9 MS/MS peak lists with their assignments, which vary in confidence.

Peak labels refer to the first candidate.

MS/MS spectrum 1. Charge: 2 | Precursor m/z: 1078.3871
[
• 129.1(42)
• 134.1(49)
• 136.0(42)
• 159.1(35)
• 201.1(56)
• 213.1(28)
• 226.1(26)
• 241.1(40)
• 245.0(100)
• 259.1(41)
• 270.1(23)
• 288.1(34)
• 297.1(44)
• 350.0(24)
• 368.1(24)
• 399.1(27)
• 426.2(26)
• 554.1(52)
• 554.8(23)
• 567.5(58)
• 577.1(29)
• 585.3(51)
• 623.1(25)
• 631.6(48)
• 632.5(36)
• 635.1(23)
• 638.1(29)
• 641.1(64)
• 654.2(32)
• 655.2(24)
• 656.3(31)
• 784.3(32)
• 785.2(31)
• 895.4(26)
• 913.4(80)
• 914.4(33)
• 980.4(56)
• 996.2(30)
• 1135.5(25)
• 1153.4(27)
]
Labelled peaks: no ion series assigned
Leading candidate: no reliable match

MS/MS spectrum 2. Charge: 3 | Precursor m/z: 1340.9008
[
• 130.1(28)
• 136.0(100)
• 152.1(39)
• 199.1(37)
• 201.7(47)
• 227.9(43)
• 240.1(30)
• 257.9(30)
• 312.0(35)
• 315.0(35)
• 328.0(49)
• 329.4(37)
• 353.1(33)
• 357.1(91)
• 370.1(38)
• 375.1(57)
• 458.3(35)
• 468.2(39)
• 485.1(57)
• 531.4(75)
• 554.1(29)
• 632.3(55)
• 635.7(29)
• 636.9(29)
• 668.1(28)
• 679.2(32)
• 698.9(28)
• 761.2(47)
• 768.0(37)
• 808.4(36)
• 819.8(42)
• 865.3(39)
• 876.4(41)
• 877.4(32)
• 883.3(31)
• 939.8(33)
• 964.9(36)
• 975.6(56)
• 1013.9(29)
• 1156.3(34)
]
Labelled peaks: no ion series assigned
Leading candidate: none found

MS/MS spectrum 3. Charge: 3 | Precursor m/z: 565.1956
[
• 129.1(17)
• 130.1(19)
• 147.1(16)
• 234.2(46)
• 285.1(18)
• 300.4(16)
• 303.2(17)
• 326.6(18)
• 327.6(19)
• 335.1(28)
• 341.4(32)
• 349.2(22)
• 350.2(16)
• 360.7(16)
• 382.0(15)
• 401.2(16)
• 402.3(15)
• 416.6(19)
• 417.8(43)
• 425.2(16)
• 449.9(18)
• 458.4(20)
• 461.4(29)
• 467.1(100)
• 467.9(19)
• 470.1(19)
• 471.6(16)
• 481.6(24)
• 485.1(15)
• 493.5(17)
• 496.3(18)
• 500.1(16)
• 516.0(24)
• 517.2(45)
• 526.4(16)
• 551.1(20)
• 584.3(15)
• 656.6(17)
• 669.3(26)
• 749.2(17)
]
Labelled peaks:
147.1: y(1)
234.2: y(2)
349.2: y(3)
285.1: b(2)
326.6: b(5)^2+
130.1: y(1)-NH3
669.3: b(6)-H3PO4
129.1: a(1) or y(1)-H2O
Leading candidate: RKS[Phospho]LSDS[Phospho]ES[Phospho]DDSK 0.50; RKSLS[Phospho]DS[Phospho]ES[Phospho]DDSK 0.25; RKS[Phospho]LS[Phospho]DS[Phospho]ESDDSK 0.15
Species: Mus musculus

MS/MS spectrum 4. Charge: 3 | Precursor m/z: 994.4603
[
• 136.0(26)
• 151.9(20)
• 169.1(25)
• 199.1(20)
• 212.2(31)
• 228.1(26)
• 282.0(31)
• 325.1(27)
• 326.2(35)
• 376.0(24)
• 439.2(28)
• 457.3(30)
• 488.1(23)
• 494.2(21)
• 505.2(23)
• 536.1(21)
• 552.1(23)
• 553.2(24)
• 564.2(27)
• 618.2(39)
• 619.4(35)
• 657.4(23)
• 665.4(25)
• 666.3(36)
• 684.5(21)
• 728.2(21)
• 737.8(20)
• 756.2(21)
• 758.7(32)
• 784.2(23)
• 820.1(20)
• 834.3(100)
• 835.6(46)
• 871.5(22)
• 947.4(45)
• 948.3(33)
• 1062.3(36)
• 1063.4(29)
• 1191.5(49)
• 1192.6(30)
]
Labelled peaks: no ion series assigned
Leading candidate: not identified

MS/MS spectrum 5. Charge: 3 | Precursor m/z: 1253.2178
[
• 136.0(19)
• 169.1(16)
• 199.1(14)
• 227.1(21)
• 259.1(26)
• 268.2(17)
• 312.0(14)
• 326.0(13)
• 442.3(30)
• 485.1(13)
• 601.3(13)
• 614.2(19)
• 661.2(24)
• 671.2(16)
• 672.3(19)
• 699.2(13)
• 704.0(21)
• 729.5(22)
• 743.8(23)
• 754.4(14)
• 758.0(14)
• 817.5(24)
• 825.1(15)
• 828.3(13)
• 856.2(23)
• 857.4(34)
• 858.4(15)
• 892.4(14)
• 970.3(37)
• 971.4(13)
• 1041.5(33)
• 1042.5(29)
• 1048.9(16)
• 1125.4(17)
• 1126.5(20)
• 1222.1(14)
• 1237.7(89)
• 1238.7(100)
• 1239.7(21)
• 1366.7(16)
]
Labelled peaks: no ion series assigned
Leading candidate: no confident match

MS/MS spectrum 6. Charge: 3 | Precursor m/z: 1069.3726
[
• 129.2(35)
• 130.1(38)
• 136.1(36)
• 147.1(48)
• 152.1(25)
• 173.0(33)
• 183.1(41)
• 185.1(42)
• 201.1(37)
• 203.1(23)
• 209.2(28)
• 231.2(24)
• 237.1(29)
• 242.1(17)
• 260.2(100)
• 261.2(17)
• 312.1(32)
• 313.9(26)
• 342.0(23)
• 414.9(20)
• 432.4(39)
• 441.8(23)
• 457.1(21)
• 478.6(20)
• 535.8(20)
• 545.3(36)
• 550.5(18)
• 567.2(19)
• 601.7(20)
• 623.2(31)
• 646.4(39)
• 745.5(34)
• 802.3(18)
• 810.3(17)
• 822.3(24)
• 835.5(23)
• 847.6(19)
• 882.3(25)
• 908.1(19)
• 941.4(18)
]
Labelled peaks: no ion series assigned
Leading candidate: no reliable match

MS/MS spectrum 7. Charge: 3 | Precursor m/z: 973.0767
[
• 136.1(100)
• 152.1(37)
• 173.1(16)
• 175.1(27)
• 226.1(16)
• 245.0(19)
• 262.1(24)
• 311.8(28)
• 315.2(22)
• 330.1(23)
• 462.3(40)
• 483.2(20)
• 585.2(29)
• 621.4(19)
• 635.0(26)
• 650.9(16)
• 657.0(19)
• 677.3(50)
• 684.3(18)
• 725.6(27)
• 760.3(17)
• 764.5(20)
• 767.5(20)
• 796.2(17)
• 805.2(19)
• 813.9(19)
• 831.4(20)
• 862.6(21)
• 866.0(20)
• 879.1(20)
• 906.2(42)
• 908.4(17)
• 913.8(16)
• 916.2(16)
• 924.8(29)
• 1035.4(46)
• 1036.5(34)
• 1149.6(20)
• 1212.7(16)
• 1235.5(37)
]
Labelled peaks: no ion series assigned
Leading candidate: not identified

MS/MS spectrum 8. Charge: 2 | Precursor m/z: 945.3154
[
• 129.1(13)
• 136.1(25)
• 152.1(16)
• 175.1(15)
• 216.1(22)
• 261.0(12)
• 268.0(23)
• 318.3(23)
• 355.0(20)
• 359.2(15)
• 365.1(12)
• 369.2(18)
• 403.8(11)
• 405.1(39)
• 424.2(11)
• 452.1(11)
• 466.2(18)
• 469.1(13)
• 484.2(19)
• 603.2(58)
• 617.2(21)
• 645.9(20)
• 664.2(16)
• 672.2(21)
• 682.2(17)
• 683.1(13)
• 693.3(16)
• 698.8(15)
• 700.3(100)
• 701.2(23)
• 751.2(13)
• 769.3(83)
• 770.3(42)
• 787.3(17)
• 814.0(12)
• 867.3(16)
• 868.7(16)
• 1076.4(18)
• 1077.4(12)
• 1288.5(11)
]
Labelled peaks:
261.0: y(3)
318.3: y(4)
405.1: y(5)
603.2: y(7)
770.3: y(8)
867.3: y(9)
216.1: b(2)
129.1: y(1)-H2O
672.2: y(8)-H3PO4
769.3: y(9)-H3PO4
365.1: b(3)-H2O
452.1: b(4)-H3PO4
355.0: a(3)
Leading candidate: SQS[Phospho]S[Phospho]DTEQPS[Phospho]PTSGGGK 0.45; S[Phospho]QS[Phospho]SDTEQPS[Phospho]PTSGGGK 0.15; SQS[Phospho]SDT[Phospho]EQPS[Phospho]PTSGGGK 0.15; SQSS[Phospho]DT[Phospho]EQPS[Phospho]PTSGGGK 0.10
Species: Mus musculus

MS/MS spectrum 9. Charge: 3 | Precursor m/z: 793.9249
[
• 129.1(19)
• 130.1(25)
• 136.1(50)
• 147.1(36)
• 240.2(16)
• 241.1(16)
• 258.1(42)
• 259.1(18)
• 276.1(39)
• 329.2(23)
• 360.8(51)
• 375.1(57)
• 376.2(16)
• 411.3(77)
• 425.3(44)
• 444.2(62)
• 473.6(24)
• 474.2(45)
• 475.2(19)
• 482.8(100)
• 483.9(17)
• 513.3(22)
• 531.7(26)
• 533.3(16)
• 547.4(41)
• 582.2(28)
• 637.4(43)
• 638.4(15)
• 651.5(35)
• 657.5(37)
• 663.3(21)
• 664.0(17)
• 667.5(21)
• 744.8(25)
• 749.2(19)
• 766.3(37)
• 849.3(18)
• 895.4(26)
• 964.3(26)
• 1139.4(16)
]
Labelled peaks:
147.1: y(1)
276.1: y(2)
375.1: y(3)
474.2: y(4)
637.4: y(5)
766.3: y(6)
895.4: y(7)
1139.4: y(9)
258.1: b(2)
329.2: b(3)
444.2: b(4)
473.6: b(7)^2+
240.2: b(2)-H2O
241.1: b(2)-NH3
129.1: a(1) or y(1)-H2O
130.1: y(1)-NH3 or b(2)^2+
136.1: immonium Y
376.2: y(3) 13C
475.2: y(4) 13C
638.4: y(5) 13C
Leading candidate: RTADS[Phospho]S[Phospho]S[Phospho]S[Phospho]EDEEEYVVEK 0.65; RT[Phospho]ADSS[Phospho]S[Phospho]S[Phospho]EDEEEYVVEK 0.25
Species: Mus musculus

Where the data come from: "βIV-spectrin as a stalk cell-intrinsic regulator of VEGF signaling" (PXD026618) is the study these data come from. The sample under study is from Mus musculus. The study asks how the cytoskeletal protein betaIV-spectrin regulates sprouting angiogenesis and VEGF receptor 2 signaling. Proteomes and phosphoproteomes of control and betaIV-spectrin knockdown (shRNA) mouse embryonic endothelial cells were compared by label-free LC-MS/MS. Analysis was carried out on Orbitrap Fusion Lumos. Expect fragment mass errors of up to 0.5 m/z.